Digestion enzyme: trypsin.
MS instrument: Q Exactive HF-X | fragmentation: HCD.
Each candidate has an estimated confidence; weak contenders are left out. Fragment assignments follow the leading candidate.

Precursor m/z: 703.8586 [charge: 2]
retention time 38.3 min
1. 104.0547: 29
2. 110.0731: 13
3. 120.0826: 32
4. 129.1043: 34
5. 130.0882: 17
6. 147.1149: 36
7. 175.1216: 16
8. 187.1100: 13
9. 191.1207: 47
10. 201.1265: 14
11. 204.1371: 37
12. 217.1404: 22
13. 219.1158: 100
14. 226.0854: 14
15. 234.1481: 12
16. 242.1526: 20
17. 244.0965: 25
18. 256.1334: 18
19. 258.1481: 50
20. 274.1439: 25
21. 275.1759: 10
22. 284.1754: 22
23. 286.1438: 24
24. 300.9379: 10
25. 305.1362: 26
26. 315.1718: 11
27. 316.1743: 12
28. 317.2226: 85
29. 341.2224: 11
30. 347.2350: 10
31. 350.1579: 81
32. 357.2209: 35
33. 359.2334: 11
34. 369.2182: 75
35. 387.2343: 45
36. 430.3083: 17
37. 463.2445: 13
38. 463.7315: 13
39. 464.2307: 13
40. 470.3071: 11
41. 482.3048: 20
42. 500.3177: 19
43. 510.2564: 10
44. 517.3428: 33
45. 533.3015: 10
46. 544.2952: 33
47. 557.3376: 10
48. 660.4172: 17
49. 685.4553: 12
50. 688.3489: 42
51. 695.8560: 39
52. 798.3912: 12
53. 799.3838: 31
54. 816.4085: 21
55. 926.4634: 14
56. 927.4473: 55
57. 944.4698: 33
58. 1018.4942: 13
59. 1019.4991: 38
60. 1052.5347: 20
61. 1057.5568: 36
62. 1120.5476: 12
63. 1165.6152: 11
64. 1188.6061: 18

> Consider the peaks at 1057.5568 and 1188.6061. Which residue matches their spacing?
The difference is 131.0493, which corresponds to methionine (M), residue mass 131.0405.

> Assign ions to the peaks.
147.1149,y1
284.1754,y2
544.2952,y4
688.3489,y6
816.4085,y7
944.4698,y8
1057.5568,y9
1188.6061,y10
219.1158,b2
350.1579,b3
463.2445,b4
129.1043,y1-H2O
130.0882,y1-NH3
799.3838,y7-NH3
926.4634,y8-H2O
927.4473,y8-NH3
463.7315,y8-H2O++
464.2307,y8-NH3++
191.1207,a2
242.1526,internal IQ
104.0547,Imm-M
110.0731,Imm-H
120.0826,Imm-F

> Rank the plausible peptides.
#1 AFMIQQGSPYHK | 99%

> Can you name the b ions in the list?
b2, b3 and b4.

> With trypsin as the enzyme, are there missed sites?
It has none.

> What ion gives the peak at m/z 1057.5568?
m/z 1057.5568 is assigned as y9, that is, the last 9 residues (IQQGSPYHK), charge 1+.

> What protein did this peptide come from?
Ribosomal RNA large subunit methyltransferase H (rlmH, A0AB35G204, Leuconostoc gelidum), residues 148 to 159; number of other genes with the same peptide: 1.